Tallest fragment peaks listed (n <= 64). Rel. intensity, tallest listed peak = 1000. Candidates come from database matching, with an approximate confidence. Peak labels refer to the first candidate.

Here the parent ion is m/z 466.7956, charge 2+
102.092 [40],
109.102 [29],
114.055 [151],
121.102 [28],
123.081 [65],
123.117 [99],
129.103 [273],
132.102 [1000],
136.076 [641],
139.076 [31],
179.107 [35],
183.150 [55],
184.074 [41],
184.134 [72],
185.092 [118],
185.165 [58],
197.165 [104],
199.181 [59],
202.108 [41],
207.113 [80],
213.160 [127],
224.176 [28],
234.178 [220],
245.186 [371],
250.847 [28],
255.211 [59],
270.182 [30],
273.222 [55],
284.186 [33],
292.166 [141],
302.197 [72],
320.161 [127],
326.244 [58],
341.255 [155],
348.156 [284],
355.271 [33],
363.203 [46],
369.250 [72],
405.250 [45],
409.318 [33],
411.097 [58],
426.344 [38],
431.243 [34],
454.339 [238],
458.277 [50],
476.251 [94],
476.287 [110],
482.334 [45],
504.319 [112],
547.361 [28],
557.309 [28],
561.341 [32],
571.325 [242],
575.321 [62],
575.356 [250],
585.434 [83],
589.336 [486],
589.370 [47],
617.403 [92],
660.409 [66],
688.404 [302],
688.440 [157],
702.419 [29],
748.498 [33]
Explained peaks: 132.10 = y1 +I; 245.19 = y2 +L; 585.43 = y5 +KLV; 748.50 = y6 +Y; 114.06 = b1 +(+42.01)-A; 185.09 = b2 +A; 348.16 = b3 +Y; 476.25 = b4 +K; 589.34 = b5 +L; 688.40 = b6 +V; 326.24 = y3-18; 571.33 = b5-18; 320.16 = a3; 561.34 = a5; 660.41 = a6; 458.28 = precursor-17^2+; 185.17 = internal-LV-28; 213.16 = internal-LV; 292.17 = internal-YK; 341.26 = internal-KLV; 363.20 = internal-AYK; 405.25 = internal-YKL; 454.34 = internal-KLVL; 476.29 = internal-AYKL; 504.32 = internal-YKLV; 136.08 = Y immonium
Potential peptides:
1. (+42.01)-AAYKLVLI | 0.99
Monoisotopic mass: 931.5743 Da
Precursor error: +2.6 ppm
Matched intensity: 67%
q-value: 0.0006
Observed mass: 931.577 Da
Order not shown by the fragments: none

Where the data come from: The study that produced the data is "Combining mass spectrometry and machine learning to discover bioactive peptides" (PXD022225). The material is from Mus musculus. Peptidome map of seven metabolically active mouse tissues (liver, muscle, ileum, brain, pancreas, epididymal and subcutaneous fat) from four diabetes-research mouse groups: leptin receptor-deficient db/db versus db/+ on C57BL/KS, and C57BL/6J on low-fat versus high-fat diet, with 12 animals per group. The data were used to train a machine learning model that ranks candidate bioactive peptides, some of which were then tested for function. Protease treatment was omitted before the peptides were measured. Precursor fragmentation: HCD.